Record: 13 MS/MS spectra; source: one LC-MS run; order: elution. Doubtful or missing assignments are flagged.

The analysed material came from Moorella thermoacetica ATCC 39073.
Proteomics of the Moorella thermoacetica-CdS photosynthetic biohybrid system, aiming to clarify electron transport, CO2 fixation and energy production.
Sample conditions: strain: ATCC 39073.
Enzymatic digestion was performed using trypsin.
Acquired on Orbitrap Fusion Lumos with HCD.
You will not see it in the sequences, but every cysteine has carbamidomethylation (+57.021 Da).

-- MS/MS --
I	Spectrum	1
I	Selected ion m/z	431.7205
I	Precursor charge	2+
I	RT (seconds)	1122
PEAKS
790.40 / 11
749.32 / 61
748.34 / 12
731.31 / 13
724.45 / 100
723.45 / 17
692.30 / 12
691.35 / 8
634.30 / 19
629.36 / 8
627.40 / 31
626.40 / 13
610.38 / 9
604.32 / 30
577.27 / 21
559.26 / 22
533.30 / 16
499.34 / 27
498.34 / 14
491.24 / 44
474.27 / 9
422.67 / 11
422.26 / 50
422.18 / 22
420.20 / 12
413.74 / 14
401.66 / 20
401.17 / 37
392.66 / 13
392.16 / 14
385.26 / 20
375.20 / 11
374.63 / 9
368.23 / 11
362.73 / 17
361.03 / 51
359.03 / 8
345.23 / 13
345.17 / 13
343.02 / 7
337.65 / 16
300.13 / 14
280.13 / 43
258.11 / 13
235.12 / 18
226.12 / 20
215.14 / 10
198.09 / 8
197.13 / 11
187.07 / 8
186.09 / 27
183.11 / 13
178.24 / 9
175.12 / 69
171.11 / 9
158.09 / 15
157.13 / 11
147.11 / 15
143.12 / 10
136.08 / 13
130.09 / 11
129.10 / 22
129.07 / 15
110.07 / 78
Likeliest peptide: AGEIANMR as its M+1 isotope (confidence 99%)
Peak annotations:
129.07	b2
158.09	y1-NH3
175.12	y1
258.11	b3
420.20	y3
491.24	y4
604.32	y5
790.40	y7

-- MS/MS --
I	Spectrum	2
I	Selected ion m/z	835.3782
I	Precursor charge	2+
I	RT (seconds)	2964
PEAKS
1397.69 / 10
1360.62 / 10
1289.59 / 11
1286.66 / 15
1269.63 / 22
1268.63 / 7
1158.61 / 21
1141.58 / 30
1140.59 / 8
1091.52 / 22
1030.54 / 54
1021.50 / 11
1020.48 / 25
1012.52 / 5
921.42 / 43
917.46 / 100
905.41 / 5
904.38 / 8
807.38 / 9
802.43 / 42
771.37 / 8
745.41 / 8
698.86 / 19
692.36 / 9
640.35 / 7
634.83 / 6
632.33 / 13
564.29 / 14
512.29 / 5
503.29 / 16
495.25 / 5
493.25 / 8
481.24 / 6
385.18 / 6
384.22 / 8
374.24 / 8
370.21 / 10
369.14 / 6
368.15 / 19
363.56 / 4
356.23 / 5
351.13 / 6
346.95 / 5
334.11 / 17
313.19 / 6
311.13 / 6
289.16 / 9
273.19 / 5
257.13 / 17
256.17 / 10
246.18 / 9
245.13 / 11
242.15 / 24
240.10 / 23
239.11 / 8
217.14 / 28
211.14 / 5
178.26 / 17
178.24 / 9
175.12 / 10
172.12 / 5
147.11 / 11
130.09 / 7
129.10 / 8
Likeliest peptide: MLADM[+15.9949]AVNDQAGFNR as its M+1 isotope (confidence 98%)
Peak annotations:
175.12	y1
217.14	a2
245.13	b2
257.13	internal QAG
289.16	y2
334.11	internal ADM[+15.9949]
493.25	y4
564.29	y5
692.36	y6
807.38	y7
904.38	y8-NH3
921.42	y8
1020.48	y9
1091.52	y10
1289.59	y12-CH4SO
1360.62	y13-CH4SO

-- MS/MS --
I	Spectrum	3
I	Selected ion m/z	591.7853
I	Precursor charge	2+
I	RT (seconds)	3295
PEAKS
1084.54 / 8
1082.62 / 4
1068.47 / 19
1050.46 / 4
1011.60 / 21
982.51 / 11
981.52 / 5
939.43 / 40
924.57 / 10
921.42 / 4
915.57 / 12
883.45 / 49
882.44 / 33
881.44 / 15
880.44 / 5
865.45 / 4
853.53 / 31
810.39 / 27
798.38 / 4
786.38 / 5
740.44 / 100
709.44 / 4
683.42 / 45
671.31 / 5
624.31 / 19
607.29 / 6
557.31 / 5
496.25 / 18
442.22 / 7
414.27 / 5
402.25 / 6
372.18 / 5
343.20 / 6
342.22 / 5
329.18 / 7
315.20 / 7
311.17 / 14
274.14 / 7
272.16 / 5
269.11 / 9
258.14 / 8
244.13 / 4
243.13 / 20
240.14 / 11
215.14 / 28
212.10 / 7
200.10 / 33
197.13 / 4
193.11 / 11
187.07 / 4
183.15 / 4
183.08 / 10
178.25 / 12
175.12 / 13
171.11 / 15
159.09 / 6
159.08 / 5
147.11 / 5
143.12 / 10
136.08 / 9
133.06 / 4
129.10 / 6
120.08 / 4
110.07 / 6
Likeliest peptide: IEEWQSSFR as its M+1 isotope (confidence 99%)
Peak annotations:
120.08	F immonium
159.09	W immonium
175.12	y1
215.14	a2
243.13	b2
372.18	b3
496.25	y4
607.29	y5-NH3
624.31	y5
810.39	y6
921.42	y7-H2O
939.43	y7
1050.46	y8-H2O
1068.47	y8

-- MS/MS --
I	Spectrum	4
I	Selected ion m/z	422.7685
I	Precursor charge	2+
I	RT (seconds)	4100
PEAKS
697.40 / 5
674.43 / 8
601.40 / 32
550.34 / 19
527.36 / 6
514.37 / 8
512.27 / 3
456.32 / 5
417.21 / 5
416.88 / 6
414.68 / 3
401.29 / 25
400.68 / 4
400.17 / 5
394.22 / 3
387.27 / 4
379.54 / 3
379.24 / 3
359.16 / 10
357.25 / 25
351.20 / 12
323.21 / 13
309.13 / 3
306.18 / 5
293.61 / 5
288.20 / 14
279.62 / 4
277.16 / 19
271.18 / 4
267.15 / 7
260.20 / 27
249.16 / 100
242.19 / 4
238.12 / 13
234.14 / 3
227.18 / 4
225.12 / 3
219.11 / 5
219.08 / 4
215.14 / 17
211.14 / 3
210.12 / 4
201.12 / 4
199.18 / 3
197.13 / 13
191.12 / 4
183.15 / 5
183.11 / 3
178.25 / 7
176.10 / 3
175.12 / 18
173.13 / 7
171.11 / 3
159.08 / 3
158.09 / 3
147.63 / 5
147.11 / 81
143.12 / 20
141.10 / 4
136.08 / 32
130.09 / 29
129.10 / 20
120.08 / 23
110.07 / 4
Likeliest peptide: GLFAVPLK (confidence 99%)
Peak annotations:
120.08	F immonium
129.10	y1-H2O
130.09	y1-NH3
143.12	a2
147.11	y1
171.11	b2
242.19	y2-H2O
260.20	y2
357.25	y3
456.32	y4
527.36	y5
674.43	y6

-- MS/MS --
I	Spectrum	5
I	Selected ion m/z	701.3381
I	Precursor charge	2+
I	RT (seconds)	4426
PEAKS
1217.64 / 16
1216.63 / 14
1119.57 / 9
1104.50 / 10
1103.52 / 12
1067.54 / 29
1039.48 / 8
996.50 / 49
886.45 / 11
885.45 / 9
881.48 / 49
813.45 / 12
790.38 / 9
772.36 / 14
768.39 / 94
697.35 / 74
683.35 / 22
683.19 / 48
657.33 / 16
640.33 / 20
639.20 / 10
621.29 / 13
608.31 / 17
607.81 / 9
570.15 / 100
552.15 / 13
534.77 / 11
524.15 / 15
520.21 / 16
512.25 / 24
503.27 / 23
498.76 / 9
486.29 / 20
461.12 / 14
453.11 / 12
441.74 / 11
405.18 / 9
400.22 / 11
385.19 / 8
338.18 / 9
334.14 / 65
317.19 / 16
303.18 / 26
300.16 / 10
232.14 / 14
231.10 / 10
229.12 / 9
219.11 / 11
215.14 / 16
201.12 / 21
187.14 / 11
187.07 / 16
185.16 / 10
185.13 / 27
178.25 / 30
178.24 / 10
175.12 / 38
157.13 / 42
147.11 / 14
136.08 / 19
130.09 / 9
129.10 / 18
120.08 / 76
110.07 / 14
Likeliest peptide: ADFADLAGHWAAR as its M+1 isotope (confidence 99%)
Peak annotations:
110.07	H immonium
120.08	F immonium
157.13	internal LA-CO
175.12	y1
185.13	internal LA
187.07	b2
201.12	internal DL-CO
219.11	internal FA
229.12	internal DL
300.16	internal ADL
317.19	y3
334.14	b3
405.18	b4
498.76	y9^2
503.27	y4
520.21	b5
607.81	y11^2
608.31	y11^2 M+1
640.33	y5
697.35	y6
768.39	y7
881.48	y8
996.50	y9
1067.54	y10

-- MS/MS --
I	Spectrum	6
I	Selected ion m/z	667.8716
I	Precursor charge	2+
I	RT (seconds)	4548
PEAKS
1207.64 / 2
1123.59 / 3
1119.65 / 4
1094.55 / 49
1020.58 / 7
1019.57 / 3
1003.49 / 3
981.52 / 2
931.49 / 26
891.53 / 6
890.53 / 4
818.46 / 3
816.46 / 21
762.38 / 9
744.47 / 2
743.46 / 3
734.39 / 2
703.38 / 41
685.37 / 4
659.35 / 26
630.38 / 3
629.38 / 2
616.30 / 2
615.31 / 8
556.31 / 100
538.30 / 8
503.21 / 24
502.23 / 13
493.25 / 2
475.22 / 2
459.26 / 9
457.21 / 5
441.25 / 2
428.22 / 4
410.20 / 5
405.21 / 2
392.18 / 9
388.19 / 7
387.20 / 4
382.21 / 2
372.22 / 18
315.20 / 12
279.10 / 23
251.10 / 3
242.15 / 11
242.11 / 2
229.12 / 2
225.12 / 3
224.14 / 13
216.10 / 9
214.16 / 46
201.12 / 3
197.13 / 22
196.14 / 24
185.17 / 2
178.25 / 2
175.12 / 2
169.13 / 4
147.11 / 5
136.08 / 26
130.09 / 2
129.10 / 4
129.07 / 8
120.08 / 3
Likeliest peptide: unidentified

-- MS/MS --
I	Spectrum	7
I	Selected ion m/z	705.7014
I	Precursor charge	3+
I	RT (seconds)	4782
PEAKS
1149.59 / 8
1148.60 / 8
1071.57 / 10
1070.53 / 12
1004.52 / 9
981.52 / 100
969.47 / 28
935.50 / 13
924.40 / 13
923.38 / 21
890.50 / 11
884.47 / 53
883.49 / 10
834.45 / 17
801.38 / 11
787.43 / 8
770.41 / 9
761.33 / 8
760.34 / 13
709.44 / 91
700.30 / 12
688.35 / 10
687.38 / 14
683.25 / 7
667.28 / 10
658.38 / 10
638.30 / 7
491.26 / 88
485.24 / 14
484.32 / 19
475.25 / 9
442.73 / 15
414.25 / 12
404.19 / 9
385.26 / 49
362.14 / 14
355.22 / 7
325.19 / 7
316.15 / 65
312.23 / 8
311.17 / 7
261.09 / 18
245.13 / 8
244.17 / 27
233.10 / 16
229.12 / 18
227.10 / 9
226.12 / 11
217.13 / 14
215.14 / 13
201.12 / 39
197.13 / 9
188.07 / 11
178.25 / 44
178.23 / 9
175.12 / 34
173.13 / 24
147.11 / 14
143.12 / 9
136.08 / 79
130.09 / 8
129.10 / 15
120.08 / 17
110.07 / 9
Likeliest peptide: VKDAGADLIYVPAYYGDVGK as its M+1 isotope (confidence 85%) or anything else (confidence 15%)
Peak annotations:
129.10	y1-H2O
130.09	y1-NH3
136.08	Y immonium
147.11	y1
325.19	b3-H2O
475.25	y5
485.24	y9^2
770.41	b8
801.38	y7
883.49	b9
969.47	y9

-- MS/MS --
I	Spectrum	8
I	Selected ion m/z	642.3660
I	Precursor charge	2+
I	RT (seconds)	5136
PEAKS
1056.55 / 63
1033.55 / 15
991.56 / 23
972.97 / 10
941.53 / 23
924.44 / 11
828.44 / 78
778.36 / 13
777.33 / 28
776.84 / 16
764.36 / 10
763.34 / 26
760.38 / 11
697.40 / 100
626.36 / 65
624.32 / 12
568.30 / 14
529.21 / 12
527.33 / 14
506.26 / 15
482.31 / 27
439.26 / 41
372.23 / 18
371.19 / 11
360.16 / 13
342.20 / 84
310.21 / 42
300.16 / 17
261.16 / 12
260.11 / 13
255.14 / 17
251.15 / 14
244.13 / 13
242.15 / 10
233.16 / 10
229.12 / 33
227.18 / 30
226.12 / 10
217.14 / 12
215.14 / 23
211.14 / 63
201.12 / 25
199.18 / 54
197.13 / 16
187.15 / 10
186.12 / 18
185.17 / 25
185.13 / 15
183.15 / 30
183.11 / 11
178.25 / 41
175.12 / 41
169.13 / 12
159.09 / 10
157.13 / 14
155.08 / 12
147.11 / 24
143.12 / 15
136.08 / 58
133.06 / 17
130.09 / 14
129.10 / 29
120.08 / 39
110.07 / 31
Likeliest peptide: LLDLMAGSPLPR as its M+1 isotope (confidence 99%)
Peak annotations:
175.12	y1
199.18	a2
227.18	b2
255.14	y2-NH3
260.11	internal MAG
342.20	b3
360.16	internal DLM
482.31	y4
626.36	y6
697.40	y7
828.44	y8
941.53	y9
1056.55	y10

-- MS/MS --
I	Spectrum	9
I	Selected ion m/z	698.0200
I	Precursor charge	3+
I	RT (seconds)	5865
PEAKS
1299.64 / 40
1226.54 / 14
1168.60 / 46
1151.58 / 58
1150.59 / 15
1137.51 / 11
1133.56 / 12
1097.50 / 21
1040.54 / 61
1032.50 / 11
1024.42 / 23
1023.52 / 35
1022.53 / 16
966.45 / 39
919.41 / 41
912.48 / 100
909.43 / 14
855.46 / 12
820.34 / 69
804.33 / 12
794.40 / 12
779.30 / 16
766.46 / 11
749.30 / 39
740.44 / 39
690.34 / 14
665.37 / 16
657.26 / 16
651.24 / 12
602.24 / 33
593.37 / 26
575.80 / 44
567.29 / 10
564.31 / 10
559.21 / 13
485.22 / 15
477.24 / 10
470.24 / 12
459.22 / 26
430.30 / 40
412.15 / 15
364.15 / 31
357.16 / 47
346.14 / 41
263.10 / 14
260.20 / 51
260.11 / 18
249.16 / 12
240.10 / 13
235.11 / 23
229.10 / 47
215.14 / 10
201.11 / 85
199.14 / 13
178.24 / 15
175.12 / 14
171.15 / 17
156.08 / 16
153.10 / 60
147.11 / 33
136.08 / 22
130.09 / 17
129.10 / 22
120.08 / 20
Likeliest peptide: VVLGAGPTAVEMGDETELFR as its M+1 isotope (confidence 90%)
Peak annotations:
120.08	F immonium
171.15	a2
175.12	y1
199.14	b2
564.31	y4
665.37	y5
794.40	y6
909.43	y7
966.45	y8
1097.50	y9
1226.54	y10

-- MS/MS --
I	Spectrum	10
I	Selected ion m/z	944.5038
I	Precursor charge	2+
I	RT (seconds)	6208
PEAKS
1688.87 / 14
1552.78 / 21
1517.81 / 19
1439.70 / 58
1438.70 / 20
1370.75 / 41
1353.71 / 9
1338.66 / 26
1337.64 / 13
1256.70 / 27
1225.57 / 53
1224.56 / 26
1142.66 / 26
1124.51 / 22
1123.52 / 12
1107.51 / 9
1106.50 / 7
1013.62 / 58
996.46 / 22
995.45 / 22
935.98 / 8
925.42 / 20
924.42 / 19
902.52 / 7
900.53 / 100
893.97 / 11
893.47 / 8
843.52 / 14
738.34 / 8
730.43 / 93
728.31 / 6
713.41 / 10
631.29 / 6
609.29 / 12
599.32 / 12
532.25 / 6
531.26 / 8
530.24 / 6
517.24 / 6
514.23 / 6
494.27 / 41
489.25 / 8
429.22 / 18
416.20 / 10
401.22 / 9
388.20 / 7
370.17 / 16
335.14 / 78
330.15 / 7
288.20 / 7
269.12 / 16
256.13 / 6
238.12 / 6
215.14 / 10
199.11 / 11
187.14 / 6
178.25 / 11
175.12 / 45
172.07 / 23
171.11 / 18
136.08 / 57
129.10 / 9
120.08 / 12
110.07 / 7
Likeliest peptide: TPGNFNNEIGLPMTLLR as its M+1 isotope (confidence 90%)
Peak annotations:
120.08	F immonium
171.11	a2
172.07	internal GN
175.12	y1
187.14	internal TL-CO
199.11	b2
215.14	internal TL
238.12	b3-H2O
256.13	b3
269.12	internal PGN
288.20	y2
330.15	internal PMT
370.17	b4
416.20	internal PGNF
489.25	a5
517.24	b5
530.24	internal PGNFN
631.29	b6
730.43	y6
843.52	y7
893.47	y16^2
893.97	y16^2 M+1
900.53	y8
1013.62	y9
1142.66	y10
1256.70	y11
1370.75	y12
1517.81	y13
1688.87	y15

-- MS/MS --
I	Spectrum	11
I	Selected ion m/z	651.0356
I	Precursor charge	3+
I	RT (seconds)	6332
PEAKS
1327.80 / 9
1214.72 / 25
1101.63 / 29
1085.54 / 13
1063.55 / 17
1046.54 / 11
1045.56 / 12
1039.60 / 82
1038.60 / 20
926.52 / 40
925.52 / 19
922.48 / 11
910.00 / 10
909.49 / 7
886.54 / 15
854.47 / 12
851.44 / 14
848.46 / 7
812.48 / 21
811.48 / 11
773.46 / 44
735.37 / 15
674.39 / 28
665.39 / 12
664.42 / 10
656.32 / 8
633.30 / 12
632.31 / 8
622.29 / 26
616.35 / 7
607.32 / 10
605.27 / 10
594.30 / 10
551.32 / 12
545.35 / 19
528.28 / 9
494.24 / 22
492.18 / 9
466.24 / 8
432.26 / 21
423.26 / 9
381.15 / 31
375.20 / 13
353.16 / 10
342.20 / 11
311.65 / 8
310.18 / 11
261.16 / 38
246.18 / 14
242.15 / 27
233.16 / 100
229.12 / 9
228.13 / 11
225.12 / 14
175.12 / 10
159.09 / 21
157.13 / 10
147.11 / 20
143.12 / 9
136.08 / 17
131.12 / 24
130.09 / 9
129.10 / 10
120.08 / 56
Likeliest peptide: LQDAGHILGSAIVELWVK as its M+2 isotope (confidence 99%)
Peak annotations:
129.10	y1-H2O
130.09	y1-NH3
147.11	y1
159.09	W immonium
225.12	b2-NH3
242.15	b2
246.18	y2
311.65	b6^2
342.20	internal IVE
381.15	internal DAGH
432.26	y3
528.28	internal VELW
545.35	y4
551.32	y10^2
594.30	a6
605.27	b6-NH3
622.29	b6
674.39	y5
735.37	b7
773.46	y6
848.46	b8
854.47	y16^2
886.54	y7
909.49	y17-H2O^2
910.00	y17-NH3^2
1063.55	b11
1101.63	y10
1214.72	y11
1327.80	y12

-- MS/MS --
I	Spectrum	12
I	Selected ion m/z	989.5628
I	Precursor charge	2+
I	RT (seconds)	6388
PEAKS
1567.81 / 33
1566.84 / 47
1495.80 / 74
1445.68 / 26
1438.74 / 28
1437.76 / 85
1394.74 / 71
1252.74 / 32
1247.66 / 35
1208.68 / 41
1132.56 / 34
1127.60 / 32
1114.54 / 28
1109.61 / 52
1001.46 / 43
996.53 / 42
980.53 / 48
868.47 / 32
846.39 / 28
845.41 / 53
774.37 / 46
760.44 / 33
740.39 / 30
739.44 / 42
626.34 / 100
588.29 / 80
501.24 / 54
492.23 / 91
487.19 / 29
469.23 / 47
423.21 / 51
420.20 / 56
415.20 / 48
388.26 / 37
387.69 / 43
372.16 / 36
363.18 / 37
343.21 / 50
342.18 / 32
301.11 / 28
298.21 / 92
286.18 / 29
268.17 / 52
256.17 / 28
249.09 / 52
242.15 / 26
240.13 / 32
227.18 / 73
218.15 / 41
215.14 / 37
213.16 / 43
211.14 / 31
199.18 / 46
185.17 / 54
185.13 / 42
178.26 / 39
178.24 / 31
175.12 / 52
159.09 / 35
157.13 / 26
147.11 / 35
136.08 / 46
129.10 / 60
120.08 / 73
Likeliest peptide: LLALATGEVLQELPWPAR as its M+1 isotope (confidence 99%)
Peak annotations:
159.09	W immonium
175.12	y1
199.18	a2
227.18	b2
256.17	internal ALA
268.17	internal LAT-H2O
286.18	internal LAT
298.21	b3
343.21	y3
626.34	y5
739.44	y6
868.47	y7
996.53	y8
1109.61	y9
1208.68	y10
1394.74	y12
1495.80	y13
1566.84	y14

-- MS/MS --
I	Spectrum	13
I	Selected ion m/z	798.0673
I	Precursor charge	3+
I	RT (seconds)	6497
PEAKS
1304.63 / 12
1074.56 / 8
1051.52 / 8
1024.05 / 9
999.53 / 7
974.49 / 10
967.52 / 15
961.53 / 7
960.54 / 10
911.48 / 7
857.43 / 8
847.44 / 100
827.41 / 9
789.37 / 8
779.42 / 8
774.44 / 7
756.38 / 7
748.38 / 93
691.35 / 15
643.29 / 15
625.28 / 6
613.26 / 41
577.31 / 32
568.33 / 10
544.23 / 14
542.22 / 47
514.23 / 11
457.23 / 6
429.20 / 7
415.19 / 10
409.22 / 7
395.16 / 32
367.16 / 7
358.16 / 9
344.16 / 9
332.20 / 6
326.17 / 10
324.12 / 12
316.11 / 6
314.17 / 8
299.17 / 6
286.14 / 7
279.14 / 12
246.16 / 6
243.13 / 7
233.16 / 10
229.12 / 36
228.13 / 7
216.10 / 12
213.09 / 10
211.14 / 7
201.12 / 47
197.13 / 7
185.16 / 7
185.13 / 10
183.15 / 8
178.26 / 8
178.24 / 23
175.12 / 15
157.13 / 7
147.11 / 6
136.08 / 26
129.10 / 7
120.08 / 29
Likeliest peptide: DLEGEVIAFIDDNIVGNPAYAR as its M+1 isotope (confidence 99%)
Peak annotations:
120.08	F immonium
136.08	Y immonium
157.13	internal IA-CO
175.12	y1
185.13	internal IA
201.12	a2
228.13	internal NI
229.12	b2
243.13	internal LE
246.16	y2
286.14	internal GEV
316.11	internal EGE
332.20	internal IAF
358.16	b3
409.22	y3
415.19	b4
544.23	b5
577.31	y5
625.28	b6-H2O
643.29	b6
691.35	y6
748.38	y7
756.38	b7
827.41	b8
847.44	y8
974.49	b9
1074.56	y10
1304.63	y12